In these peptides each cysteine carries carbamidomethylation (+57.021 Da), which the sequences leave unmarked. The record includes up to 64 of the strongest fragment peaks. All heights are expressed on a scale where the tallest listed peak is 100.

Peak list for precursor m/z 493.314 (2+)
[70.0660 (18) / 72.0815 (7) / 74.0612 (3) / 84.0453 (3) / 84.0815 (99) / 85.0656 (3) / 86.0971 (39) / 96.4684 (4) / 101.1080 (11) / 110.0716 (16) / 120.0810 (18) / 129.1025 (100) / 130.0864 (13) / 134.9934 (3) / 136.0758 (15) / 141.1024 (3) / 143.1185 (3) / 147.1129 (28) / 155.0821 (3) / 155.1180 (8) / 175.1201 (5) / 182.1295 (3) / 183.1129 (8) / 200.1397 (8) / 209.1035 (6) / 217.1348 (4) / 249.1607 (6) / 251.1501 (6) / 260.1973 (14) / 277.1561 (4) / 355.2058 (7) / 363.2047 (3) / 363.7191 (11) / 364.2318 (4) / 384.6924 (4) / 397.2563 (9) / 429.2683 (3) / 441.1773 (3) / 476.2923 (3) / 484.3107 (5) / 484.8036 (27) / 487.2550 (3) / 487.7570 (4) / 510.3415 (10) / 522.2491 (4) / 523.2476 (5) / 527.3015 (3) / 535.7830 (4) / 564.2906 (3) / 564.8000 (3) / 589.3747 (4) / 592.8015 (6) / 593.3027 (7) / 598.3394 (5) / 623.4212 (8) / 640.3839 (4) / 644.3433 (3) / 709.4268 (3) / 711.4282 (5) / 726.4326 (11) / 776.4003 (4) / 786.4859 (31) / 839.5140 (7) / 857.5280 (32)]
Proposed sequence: KAYLLHLK (confidence 0.99)
PTMs: none; Elemental formula: C48H80N12O10; Intensity explained: 77%; Cleavages seen: 7 of 7; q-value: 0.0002; Protein: Large ribosomal subunit protein uL18 (WBGene00112017, A0A454XMG8); Observed mass: 984.613 Da; Order taken from the database: none
Explained peaks:
- y1, 147.1129
- y2, 260.1973
- y3, 397.2563
- y4, 510.3415
- y5, 623.4212
- y6, 786.4859
- y7, 857.5280
- y7^2+, 429.2683
- b2, 200.1397
- b3, 363.2047
- b4, 476.2923
- b5, 589.3747
- b6, 726.4326
- b6^2+, 363.7191
- b7, 839.5140
- y1-18, 129.1025
- y1-17, 130.0864
- b2-18, 182.1295
- b2-17, 183.1129
- b6-17^2+, 355.2058
- a1, 101.1080
- p-18^2+, 484.3107
- p-17^2+, 484.8036
- int(YL-28), 249.1607
- int(LH), 251.1501
- int(YL), 277.1561
- int(YLLH), 527.3015
- K-17 immonium, 84.0815
- L/I immonium, 86.0971
- H immonium, 110.0716
- Y immonium, 136.0758

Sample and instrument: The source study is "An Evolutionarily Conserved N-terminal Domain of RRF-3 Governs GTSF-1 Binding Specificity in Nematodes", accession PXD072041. Species listed for the study: Caenorhabditis briggsae and Pristionchus pacificus. Sample conditions: material: whole animals (gravid adults); genotype: wild type; treatment: IgG control (rabbit IgG); time: adult; extract: immunoprecipitation. The peptides come from proteins digested with trypsin. Acquired on Q Exactive Plus with HCD.